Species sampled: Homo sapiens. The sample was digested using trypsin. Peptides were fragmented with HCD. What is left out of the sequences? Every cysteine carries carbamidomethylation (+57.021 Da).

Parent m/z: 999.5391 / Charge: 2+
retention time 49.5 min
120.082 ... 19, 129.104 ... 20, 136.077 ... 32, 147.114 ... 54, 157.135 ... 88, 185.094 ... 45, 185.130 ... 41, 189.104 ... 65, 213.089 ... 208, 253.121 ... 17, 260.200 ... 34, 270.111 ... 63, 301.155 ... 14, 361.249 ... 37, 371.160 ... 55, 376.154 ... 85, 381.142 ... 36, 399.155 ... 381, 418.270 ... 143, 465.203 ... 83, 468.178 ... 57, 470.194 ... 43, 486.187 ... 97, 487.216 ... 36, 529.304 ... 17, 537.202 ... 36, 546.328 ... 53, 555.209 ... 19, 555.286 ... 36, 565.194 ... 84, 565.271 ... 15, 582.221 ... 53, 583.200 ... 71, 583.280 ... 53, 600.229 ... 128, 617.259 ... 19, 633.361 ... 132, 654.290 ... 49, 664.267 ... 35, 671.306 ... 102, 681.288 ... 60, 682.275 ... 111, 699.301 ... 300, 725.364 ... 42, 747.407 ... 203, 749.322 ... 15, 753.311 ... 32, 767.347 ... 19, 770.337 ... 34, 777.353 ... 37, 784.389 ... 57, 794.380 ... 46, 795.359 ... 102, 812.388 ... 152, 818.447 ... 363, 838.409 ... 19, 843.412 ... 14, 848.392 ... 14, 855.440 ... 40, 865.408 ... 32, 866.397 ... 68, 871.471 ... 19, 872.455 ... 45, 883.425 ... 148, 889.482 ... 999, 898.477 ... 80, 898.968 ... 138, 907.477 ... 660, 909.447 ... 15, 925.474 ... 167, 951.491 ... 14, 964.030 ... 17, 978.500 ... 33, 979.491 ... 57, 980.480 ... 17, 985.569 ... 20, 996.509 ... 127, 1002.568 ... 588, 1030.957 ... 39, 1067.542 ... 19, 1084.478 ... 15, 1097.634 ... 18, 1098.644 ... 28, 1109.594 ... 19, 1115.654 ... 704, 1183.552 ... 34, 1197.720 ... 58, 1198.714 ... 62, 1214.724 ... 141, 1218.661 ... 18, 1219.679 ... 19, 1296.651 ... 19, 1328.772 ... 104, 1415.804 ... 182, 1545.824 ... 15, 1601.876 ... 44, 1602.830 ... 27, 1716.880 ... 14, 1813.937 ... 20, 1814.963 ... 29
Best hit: ALPDGESNVLIAANSQGTIK [very likely]
Molecular formula: C85H144N24O31; Calculated monoisotopic mass: 1997.0429 Da; Error: +10.4 ppm; Explained intensity: 71%; Cleavages seen: 18 of 19; Observed mass: 1997.064 Da
Ion assignments: 889.48 y9, 1115.65 y11, 907.48 y18 2+, 1002.57 y10, 399.16 internal PDGE, 818.45 y8, 213.09 internal PD, 747.41 y7, 1415.80 y14, 883.43 b9, 418.27 y4, 1214.72 y12, 898.97 y18-NH3 2+, 633.36 y6, 600.23 internal PDGESN, 996.51 b10, 1328.77 y13, 486.19 internal PDGES, 157.14 a2, 898.48 y18-H2O 2+, 866.40 b9-NH3, 270.11 internal PDG, 979.49 b10-NH3, 147.11 y1, 546.33 y5, 583.28 b6, 872.46 y9-NH3, 185.09 internal PD-CO, 1601.88 y16, 185.13 b2, 361.25 y3, 555.29 a6, 260.20 y2, 978.50 b10-H2O, 865.41 b9-H2O, 129.10 y1-H2O, 1813.94 y18, 1109.59 b11, 871.47 y9-H2O, 1097.63 y11-H2O, 529.30 y5-NH3, 964.03 y19 2+, 565.27 b6-H2O, 1716.88 y17, 301.16 internal SNV